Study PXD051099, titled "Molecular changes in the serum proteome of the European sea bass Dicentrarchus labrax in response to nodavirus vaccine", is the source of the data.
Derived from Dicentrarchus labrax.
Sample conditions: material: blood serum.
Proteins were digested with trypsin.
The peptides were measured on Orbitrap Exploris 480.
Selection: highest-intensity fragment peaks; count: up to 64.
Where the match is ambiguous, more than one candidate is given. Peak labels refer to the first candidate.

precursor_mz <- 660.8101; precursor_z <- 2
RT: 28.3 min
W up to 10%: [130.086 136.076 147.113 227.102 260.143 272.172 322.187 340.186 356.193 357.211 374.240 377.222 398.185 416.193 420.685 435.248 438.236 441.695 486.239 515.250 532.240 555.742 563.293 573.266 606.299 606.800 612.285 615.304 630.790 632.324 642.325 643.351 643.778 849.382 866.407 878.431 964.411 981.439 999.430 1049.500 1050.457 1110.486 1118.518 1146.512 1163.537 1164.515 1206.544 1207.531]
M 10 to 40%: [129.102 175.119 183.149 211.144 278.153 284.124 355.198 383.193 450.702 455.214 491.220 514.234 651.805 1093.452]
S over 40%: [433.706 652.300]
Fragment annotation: {"433.706": "y7²⁺", "652.300": "prec-NH3²⁺", "183.149": "a2", "175.119": "y1", "491.220": "y8²⁺", "651.805": "prec-H2O²⁺", "1093.452": "y9-NH3", "211.144": "b2", "455.214": "b4", "849.382": "y7-NH3", "866.407": "y7", "964.411": "y8-NH3", "1206.544": "y10-NH3", "612.285": "y10²⁺", "340.186": "b3", "555.742": "y9²⁺", "322.187": "y2", "632.324": "y5-NH3", "999.430": "b9", "1146.512": "b10", "981.439": "y8", "1110.486": "y9"}
Sequence: PLEDGC[Carbamidomethyl]GNRFR (0.99)
Formula: C54H85N19O18S | Calculated monoisotopic mass: 1319.6041 Da | Error: +1.2 ppm | Intensity explained: 53% | Backbone bonds with an ion: 6 of 10 | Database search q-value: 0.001 | Protein match: Complement component C7 (c7a, A0A8C4FDD5) | Residues: 151-161 | Measured neutral mass: 1319.606 Da | Order not fixed by the main ion series: G5-R9